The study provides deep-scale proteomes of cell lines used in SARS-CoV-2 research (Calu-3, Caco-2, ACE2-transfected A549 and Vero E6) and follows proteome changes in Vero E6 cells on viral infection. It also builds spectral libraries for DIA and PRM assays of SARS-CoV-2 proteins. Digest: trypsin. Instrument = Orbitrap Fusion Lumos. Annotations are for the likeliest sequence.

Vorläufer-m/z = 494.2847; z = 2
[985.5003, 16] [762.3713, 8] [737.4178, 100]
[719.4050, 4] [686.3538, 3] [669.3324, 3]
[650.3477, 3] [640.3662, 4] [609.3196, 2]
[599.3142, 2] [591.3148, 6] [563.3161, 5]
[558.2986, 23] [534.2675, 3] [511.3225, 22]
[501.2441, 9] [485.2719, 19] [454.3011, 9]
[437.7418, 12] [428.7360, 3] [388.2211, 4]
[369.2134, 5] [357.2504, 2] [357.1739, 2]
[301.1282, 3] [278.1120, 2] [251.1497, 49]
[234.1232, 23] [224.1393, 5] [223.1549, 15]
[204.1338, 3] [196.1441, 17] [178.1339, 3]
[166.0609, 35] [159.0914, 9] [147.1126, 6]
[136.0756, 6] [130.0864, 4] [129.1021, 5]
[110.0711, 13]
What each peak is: imm. H = 110.0711, y1-H2O+ = 129.1021, y1-NH3+ = 130.0864, y1+ = 147.1126, a2+ = 223.1549, b2+ = 251.1497, y3+ = 357.2504, y7++ = 369.2134, y8-H2O++ = 428.7360, y8++ = 437.7418, y4+ = 454.3011, y5+ = 511.3225, b5+ = 534.2675, internal PEGPPL = 591.3148, y6+ = 640.3662, y7-H2O+ = 719.4050, y7+ = 737.4178
What it could be:
- LHPEGPPLK: 80%
- IHPEGPPLK: 20%
The sequence fits with Ile and with Leu.
Precursor neutral mass: 986.555 Da